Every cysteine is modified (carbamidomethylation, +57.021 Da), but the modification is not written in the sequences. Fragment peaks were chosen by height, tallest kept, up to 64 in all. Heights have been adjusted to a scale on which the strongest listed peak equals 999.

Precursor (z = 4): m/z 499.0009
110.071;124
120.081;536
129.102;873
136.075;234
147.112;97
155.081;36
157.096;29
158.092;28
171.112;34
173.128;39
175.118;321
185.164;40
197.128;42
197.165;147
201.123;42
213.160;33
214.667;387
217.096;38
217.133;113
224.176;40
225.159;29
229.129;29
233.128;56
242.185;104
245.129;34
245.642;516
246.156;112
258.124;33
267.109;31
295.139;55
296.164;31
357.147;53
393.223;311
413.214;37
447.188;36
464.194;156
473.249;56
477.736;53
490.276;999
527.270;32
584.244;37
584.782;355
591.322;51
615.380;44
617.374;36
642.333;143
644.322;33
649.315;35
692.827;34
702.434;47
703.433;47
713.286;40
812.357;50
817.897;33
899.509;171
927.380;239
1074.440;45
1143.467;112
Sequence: KLPYGEHEVDFSTPFAR
Match probability: 99%
Modifications: none | Calculated monoisotopic mass: 1991.9741 Da | Mass error: +0.2 ppm | Explained intensity: 58% | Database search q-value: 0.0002
Matched peaks: {"y4": 490.276, "imm. F": 120.081, "y4(2+)": 245.642, "b10(2+)": 584.782, "y1": 175.118, "y3": 393.223, "imm. Y": 136.075, "imm. H": 110.071, "PF-28 internal": 217.133, "y2": 246.156, "b2": 242.185, "y4-17": 473.249, "b8(2+)": 477.736, "y5": 591.322, "b2-18": 224.176, "PYGEHE internal": 713.286, "b7(2+)": 413.214, "PYGEH internal": 584.244, "PYGE internal": 447.188, "b11-18(2+)": 649.315, "PF internal": 245.129, "b12-18(2+)": 692.827, "b9(2+)": 527.270, "y5(2+)": 296.164, "EH internal": 267.109, "b2-17": 225.159, "y2-17": 229.129, "y1-17": 158.092}

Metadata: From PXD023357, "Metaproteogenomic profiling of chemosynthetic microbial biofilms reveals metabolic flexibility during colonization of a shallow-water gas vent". Experimental condition: organism: microbial mat metagenome (Epsilon- and Gammaproteobacteria); material: filamentous microbial biofilm; setting: shallow-water marine gas vent, about 3 m depth; extract: total protein, Laemmli buffer and urea, in-gel trypsin digest; method: label-free nanoLC-MS/MS, C18, Q Exactive HF, data-dependent acquisition. The digestion used trypsin.